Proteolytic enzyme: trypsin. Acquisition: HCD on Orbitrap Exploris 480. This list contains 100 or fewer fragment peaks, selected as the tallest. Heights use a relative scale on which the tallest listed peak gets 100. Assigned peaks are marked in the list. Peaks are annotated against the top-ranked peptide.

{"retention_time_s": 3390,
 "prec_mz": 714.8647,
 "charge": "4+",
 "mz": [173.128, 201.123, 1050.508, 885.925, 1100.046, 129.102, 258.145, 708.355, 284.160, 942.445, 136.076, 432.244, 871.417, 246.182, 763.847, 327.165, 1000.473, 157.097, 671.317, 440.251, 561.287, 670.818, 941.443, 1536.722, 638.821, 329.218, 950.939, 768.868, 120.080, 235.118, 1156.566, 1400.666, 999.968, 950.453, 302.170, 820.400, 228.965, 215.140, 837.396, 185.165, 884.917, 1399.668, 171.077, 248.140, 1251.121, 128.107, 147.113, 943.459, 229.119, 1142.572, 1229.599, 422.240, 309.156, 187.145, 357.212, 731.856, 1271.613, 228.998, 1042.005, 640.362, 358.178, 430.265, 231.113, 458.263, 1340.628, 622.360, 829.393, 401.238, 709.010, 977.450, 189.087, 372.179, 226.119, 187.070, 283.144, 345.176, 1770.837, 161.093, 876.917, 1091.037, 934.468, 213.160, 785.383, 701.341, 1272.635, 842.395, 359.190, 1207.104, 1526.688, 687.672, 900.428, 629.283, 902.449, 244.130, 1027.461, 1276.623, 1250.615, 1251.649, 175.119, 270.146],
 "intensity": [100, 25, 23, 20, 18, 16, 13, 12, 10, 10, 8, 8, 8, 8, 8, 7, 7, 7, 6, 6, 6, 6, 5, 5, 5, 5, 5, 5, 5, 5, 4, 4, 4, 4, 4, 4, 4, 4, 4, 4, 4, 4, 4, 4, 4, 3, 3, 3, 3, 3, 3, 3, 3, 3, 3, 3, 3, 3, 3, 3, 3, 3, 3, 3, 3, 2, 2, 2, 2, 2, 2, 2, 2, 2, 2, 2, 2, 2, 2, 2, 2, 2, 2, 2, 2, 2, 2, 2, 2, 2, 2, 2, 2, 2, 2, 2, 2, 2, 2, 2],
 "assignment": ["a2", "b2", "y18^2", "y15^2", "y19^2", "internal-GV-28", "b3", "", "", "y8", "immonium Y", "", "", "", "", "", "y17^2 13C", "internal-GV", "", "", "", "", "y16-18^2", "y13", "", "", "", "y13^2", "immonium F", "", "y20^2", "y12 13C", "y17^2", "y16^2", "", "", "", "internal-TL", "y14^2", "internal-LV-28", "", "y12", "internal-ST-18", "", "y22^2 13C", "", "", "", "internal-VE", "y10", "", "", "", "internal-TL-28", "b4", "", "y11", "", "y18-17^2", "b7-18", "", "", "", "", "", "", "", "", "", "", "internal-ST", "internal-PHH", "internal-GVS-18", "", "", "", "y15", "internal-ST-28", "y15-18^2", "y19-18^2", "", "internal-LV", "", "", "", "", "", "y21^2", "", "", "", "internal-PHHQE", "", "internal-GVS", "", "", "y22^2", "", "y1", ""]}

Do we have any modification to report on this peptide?
No, nothing to report.

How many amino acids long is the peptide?
26 residues long.

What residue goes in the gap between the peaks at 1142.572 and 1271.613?
The separation is 129.041, consistent with glutamate (E) at residue mass 129.043.

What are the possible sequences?
SLGVSTLVTVEPHHQESLDYFGGEVR - 0.90

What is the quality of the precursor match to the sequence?
Theory gives m/z 714.8595; the error is then +7.2 ppm.